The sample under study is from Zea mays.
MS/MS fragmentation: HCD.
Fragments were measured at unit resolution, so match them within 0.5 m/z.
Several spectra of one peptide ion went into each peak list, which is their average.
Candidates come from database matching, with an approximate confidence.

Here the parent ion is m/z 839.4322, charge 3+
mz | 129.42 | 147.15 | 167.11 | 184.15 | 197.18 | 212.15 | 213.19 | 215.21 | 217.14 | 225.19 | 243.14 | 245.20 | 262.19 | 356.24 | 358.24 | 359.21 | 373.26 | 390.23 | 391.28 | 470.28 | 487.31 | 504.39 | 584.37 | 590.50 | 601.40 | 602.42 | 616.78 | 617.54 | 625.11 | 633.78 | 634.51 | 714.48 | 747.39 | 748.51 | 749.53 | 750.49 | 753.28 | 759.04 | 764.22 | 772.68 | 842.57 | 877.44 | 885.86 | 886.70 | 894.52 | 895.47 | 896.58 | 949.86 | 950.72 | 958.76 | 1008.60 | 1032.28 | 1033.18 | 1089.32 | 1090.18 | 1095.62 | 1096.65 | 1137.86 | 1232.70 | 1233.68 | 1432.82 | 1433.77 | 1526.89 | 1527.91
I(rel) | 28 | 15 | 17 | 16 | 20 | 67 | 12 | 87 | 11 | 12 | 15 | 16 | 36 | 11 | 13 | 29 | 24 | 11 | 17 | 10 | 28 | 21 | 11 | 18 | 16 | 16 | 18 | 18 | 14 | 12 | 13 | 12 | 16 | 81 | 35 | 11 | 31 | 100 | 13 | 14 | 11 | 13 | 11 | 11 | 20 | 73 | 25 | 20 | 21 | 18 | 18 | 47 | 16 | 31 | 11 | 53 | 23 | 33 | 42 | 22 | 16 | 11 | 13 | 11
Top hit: EIPNFQNLQSIHSIFPFLEDK, 0.99
PTMs: none | Bonds covered: 15 of 20 | Source protein: Maturase K (matK, P48190) | Residues: 123-143 | Order taken from the database: E1-I2, N7-Q9, S10-I11, P16-F17
Peak annotations:
y1: 147.15
a2: 215.21
b2-H2O: 225.19
b2: 243.14
y2-NH3: 245.20
y2: 262.19
y3-H2O: 373.26
y3: 391.28
y4-NH3: 487.31
y4: 504.39
b5-NH3: 584.37
b5: 601.40
y10 2+: 616.78
y6: 748.51
y6 iso1: 749.53
y19 3+: 759.04
y7-H2O: 877.44
y15 2+: 894.52
y7: 895.47
y7 iso1: 896.58
y16 2+: 958.76
y8: 1008.60
y17 2+: 1032.28
y18 2+: 1089.32
y9: 1095.62
y9 iso1: 1096.65
y19 2+: 1137.86
y10: 1232.70
y10 iso1: 1233.68
y12: 1432.82
y12 iso1: 1433.77